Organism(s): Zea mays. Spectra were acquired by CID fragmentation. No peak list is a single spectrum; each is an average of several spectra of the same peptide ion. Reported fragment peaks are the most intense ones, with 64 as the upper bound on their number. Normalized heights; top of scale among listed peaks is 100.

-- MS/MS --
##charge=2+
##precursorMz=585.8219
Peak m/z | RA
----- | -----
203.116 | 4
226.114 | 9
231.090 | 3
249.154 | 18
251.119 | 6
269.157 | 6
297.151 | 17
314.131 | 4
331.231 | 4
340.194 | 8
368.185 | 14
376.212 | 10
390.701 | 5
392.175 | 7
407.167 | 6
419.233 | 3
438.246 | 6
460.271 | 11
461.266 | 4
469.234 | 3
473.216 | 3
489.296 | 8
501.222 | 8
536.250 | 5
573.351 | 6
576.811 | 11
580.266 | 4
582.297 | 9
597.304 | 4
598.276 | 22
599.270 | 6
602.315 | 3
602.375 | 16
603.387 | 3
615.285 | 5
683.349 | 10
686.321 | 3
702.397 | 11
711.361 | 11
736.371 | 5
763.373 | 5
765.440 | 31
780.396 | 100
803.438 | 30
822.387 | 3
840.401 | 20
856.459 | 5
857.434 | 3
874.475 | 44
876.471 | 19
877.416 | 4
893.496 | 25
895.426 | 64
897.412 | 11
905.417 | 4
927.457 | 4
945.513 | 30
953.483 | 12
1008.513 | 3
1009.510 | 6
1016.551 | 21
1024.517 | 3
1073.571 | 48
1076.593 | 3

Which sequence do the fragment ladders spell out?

The neutral mass is 1169.629 Da for the 2+ precursor at m/z 585.8219.

From a start of water plus a proton (19.018), the y ions read from the C-terminal end:
y? 331.231: +312.213 = tentatively R + R
y? 460.271: +129.040 = E
y? 573.351: +113.080 = L/I
y? 702.397: +129.046 = E
y? 803.438: +101.041 = T
y? 874.475: +71.037 = A
y? 945.513: +71.038 = A
y? 1016.551: +71.038 = A
y? 1073.571: +57.020 = G
Step from the final y ion to the whole peptide (MH+): 97.07 = P

b fragments, read from the N-terminus, starting with one proton (1.007):
b? 226.114: +225.107 = a gap that may be P + Q (this step gives no order)
b? 297.151: +71.037 = A
b? 368.185: +71.034 = A
b? 469.234: +101.049 = T
b? 598.276: +129.042 = E
b? 711.361: +113.085 = L/I
b? 840.401: +129.040 = E
b? 953.483: +113.082 = L/I
b? 1024.517: +71.034 = A
From the final b ion to the whole peptide (MH+ minus water): 128.11 = K

With a calculated mass of 1169.629 Da, PGAAATEIELAK is the matched peptide. Telling L from I takes more than these masses.

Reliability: 99%
Peak identities: 226.114 b3, 231.090 internal-TE, 269.157 a4, 297.151 b4, 331.231 y3, 340.194 a5, 368.185 b5, 460.271 y4, 469.234 b6, 473.216 internal-TEIE, 573.351 y5, 576.811 parent-18^2, 580.266 b7-18, 598.276 b7, 599.270 b7 isotope, 702.397 y6, 711.361 b8, 803.438 y7, 822.387 b9-18, 840.401 b9, 856.459 y8-18, 874.475 y8, 945.513 y9, 953.483 b10, 1016.551 y10, 1024.517 b11, 1073.571 y11